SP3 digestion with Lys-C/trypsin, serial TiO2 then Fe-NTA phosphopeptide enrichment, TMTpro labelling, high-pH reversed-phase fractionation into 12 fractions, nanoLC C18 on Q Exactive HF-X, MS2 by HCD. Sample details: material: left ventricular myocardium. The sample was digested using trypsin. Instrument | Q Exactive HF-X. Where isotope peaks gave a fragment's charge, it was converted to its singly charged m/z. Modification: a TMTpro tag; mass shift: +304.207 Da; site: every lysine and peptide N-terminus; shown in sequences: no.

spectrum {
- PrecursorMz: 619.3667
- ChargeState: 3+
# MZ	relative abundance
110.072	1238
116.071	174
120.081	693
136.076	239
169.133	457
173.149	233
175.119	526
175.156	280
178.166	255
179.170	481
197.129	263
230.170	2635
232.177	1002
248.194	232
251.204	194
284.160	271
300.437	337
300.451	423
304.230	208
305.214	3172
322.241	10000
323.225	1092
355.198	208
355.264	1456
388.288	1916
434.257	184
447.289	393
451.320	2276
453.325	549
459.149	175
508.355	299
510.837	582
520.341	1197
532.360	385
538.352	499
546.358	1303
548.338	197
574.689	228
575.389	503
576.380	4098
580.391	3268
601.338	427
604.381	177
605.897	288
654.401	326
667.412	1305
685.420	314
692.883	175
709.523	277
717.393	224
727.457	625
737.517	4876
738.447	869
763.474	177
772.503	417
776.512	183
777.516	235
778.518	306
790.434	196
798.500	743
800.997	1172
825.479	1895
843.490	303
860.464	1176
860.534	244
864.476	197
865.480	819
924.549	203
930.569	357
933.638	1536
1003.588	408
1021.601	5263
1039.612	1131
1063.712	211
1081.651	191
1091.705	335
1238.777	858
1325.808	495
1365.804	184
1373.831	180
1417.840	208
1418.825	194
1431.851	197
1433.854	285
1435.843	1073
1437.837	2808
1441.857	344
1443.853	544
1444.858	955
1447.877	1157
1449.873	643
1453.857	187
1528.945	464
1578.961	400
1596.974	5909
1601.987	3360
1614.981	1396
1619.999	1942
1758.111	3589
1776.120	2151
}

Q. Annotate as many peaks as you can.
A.
120.08,F immonium
284.16,int PVS
305.21,tag ion
355.20,int PVSA
451.32,y1
510.84,b4(2+)
520.34,y2-H3PO4
546.36,b5(2+)
654.40,b7-H3PO4(2+)
667.41,y3-H3PO4
709.52,a1
737.52,b1
738.45,y4-H3PO4
825.48,y5-H3PO4
924.55,y6-H3PO4
933.64,b3
1021.60,y7-H3PO4
1063.71,a5
1091.71,b5
1238.78,b6

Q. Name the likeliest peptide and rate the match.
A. KPVSAFS[Phospho]K
How sure: very strong, 99%

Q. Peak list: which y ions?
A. y1.

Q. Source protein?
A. Myosin-binding protein C, cardiac-type (MYBPC3, Q14896), residues 7 to 14.

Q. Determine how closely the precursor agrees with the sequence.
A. m/z calculated: 619.3670. Resulting error: -0.4 ppm.

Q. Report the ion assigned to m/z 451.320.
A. mz=451.320; ion=y1; description=the last residue (K), charge 1+